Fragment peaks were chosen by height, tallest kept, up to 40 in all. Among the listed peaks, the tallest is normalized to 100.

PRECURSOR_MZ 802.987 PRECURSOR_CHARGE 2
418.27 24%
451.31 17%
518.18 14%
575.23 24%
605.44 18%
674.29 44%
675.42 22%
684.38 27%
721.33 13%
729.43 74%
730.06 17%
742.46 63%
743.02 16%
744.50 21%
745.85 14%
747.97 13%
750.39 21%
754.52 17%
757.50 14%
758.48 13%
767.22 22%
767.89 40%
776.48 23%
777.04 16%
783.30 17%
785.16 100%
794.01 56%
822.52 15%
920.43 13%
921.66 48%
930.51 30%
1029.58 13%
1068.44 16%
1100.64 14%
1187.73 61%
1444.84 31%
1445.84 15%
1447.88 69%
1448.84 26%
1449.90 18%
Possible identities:
  [+304.2071]-LSAVFVPLIGER (secure, 99%)
PTMs: a TMTpro tag on the N-terminus
Chemical formula: C69[13C]7H126N16[15N]2O19
Explained intensity: 28%
Cleavages seen: 6 of 11
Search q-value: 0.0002
Organism: Streptomyces formicae
Precursor neutral mass: 1603.959 Da
Order taken from the database: P7-R12
Marked peaks: 684.38 [y6], 930.51 [y8 +FV], 1029.58 [y9 +V], 1100.64 [y10 +A], 1187.73 [y11 +S], 418.27 [b1 +[+304.2071]-L], 675.42 [b4 +SAV], 822.52 [b5 +F], 921.66 [b6 +V], 794.01 [parent-H2O(2+)]

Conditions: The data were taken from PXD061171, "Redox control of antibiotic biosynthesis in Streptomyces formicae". Source species: Streptomyces formicae. Sample conditions: material: whole-cell biomass; medium: SFM agar; time: 5 days growth. Proteins were proteolysed with trypsin. Mass spectrometer: Orbitrap Eclipse. Fragmentation method: CID. MS2 resolution: low (0.5 m/z tolerance).